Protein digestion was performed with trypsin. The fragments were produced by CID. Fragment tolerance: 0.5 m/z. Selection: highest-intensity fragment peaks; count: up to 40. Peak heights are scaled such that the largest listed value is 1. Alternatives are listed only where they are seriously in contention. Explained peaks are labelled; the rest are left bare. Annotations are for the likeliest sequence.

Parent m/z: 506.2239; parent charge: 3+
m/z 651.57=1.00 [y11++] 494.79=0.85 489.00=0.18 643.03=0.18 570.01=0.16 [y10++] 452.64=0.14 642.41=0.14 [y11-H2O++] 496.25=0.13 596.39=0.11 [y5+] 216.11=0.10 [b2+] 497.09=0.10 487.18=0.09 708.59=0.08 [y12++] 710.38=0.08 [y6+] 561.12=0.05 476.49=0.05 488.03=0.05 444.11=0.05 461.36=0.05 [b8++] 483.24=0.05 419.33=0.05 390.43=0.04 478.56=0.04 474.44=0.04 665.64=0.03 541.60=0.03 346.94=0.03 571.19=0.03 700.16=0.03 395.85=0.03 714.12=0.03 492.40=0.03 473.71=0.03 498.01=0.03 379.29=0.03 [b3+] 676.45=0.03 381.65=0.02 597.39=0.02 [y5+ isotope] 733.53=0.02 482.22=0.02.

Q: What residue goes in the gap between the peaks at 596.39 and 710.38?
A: The difference is 113.99, which corresponds to asparagine (N), residue mass 114.04.

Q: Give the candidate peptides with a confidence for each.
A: TNYGHAYNSGNYR
Probability: 0.99

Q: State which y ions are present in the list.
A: y5, y6, y10, y11 and y12.